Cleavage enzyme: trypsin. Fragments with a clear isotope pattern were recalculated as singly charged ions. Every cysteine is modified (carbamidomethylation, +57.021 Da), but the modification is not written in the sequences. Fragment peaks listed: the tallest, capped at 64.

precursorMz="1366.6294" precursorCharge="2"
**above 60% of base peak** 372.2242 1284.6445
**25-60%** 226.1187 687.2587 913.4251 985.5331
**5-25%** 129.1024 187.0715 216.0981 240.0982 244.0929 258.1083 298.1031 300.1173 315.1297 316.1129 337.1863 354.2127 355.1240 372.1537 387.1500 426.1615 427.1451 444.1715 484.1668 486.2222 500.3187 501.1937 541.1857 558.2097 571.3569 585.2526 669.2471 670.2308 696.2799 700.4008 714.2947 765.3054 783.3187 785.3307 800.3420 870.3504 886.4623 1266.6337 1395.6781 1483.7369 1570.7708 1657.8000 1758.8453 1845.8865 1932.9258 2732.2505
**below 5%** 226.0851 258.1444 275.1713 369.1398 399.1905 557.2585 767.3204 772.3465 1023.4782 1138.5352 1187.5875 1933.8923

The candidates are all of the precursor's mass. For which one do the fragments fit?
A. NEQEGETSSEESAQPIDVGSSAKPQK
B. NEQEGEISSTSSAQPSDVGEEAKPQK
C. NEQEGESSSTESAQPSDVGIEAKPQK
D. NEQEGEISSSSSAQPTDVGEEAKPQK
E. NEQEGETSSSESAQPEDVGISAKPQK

B
Totals of matched b and y ions: 9 for A, 21 for B, 10 for C, 16 for D and 9 for E.

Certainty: confident, 99%
Peak labels: 275.1713 = y2+; 372.2242 = y3+; 500.3187 = y4+; 571.3569 = y5+; 700.4008 = y6+; 886.4623 = y8+; 985.5331 = y9+; 1187.5875 = y11+; 1284.6445 = y12+; 1483.7369 = y14+; 1570.7708 = y15+; 1657.8000 = y16+; 1758.8453 = y17+; 1845.8865 = y18+; 1932.9258 = y19+; 244.0929 = b2+; 372.1537 = b3+; 501.1937 = b4+; 558.2097 = b5+; 687.2587 = b6+; 800.3420 = b7+; 129.1024 = y1-H2O+; 258.1444 = y2-NH3+; 354.2127 = y3-H2O+; 1266.6337 = y12-H2O+; 1395.6781 = y13-NH3+; 226.0851 = b2-H2O+; 355.1240 = b3-NH3+; 484.1668 = b4-NH3+; 541.1857 = b5-NH3+; 669.2471 = b6-H2O+; 670.2308 = b6-NH3+; 783.3187 = b7-NH3+; 870.3504 = b8-NH3+; 216.0981 = a2+; 772.3465 = a7+; 2732.2505 = p+; 187.0715 = internal EG; 226.1187 = internal QP; 240.0982 = internal EQ-H2O; 258.1083 = internal EQ; 298.1031 = internal EGE-H2O; 300.1173 = internal PSD; 315.1297 = internal QEG; 316.1129 = internal EGE; 369.1398 = internal EQE-H2O; 387.1500 = internal EQE; 399.1905 = internal PSDV; 444.1715 = internal EQEG; 585.2526 = internal PSDVGE